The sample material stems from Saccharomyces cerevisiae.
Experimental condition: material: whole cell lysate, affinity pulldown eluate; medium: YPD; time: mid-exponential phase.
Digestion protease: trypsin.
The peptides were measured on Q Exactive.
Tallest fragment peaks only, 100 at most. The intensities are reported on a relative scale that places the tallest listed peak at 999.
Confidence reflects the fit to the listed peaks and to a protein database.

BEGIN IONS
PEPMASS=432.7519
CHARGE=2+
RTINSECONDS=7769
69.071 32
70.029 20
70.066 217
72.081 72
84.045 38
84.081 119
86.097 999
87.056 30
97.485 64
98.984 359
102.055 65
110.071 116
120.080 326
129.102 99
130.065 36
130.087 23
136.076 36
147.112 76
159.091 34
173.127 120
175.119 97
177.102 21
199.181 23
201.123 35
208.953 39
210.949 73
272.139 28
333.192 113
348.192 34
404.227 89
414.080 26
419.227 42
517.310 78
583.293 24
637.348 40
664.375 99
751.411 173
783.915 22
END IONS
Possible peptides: {"ISFLAWK": 0.99}
PTMs: none | Molecular formula: C44H65N9O9 | Share of listed intensity explained: 62% | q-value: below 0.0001 | Protein: Methylenetetrahydrofolate reductase 2 (MET13, P53128) | Location: 537-543 | Organism: Saccharomyces cerevisiae | Measured neutral mass: 863.489 Da | Stretches of unproven order: none
Identified fragments: 84.081 immonium K-NH3, 86.097 immonium L/I, 120.080 immonium F, 129.102 y1-H2O, 130.087 y1-NH3, 147.112 y1, 159.091 immonium W, 173.127 a2, 201.123 b2, 333.192 y2, 348.192 b3, 404.227 y3, 419.227 internal SFLA, 517.310 y4, 664.375 y5, 751.411 y6